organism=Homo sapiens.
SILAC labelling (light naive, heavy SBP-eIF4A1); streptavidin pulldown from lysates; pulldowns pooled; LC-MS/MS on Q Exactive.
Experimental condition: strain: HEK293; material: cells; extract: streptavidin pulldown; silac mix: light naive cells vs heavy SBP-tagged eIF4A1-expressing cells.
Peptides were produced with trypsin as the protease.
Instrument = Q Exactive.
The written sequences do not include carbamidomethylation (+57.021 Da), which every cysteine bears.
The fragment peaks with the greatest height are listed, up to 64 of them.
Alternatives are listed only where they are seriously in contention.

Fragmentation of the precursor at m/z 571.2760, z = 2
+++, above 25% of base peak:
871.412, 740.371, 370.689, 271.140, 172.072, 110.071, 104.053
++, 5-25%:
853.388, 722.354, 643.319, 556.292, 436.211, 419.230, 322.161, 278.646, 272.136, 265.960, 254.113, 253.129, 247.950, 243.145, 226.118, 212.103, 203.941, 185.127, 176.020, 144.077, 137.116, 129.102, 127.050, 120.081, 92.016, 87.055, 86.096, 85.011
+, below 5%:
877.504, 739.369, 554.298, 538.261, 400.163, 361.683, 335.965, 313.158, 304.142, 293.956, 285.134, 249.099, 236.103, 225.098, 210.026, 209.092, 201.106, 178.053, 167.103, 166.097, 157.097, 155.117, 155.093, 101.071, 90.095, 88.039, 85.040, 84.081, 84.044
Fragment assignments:
ion	m/z
y1 +R[+10.0083]	185.127
y3 +FS	419.230
y4 +H	556.292
y5 +S	643.319
y5²⁺	322.161
y6 +P	740.371
y6²⁺	370.689
y7 +M	871.412
y7²⁺	436.211
b2 +NG	172.072
b3 +V	271.140
y5-H2O²⁺	313.158
y6-H2O	722.354
y6-H2O²⁺	361.683
b3-H2O	253.129
b3-NH3	254.113
a1	87.055
a2	144.077
a3	243.145
internal GV-CO	129.102
internal GV	157.097
internal SH	225.098
internal HF	285.134
immonium M	104.053
immonium H	110.071
immonium F	120.081
Match: NGVMPSHFSR[+10.0083]
Confidence: very high
Mods: a heavy SILAC label on R10
Calculated mass: 1140.5374 Da
Error: +0.1 ppm
Cleavages seen: 7 of 9
Source protein: Small ribosomal subunit protein eS19 (RPS19, P39019)
Position in protein: 85-94
Residues the ladder does not order: N1-G2, F8-S9